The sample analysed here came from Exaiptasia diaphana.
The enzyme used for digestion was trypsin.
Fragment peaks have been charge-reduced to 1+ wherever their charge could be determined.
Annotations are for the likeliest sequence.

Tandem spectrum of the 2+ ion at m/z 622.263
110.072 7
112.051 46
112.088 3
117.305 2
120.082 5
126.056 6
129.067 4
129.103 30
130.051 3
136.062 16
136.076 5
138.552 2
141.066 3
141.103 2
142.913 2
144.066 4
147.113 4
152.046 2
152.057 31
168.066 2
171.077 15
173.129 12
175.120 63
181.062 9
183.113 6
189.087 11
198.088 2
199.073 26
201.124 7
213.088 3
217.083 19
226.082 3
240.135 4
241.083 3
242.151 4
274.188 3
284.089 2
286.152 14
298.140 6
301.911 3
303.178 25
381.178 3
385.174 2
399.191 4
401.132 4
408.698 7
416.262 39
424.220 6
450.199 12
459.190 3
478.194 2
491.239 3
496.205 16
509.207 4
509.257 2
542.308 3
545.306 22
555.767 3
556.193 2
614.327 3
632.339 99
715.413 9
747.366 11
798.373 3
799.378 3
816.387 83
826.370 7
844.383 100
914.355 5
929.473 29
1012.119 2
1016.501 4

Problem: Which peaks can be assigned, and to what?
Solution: y1 (175.120) | y2 (303.178) | y3 (416.262) | y4 (545.306) | y5 (632.339) | y6 (747.366) | b2 (217.083) | y2-17 (286.152) | y5-18 (614.327) | y7-98 (816.387) | y7-98^2 (408.698) | y8-98 (929.473) | y9-98 (1016.501) | b2-18 (199.073) | b4-98 (399.191) | a2 (189.087) | internal SL-28 (173.129) | internal SL-18 (183.113) | internal SL (201.124) | internal LQ (242.151) | immonium R-17 (112.088)

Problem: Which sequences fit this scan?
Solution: ESLS(+79.97)DSELQR (secure)

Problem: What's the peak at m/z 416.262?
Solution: m/z 416.262: y3, the last 3 residues (LQR), charge 1+.

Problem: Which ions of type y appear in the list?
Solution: y1, y2, y3, y4, y5 and y6.

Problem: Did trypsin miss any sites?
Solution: No.

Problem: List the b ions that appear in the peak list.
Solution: b2.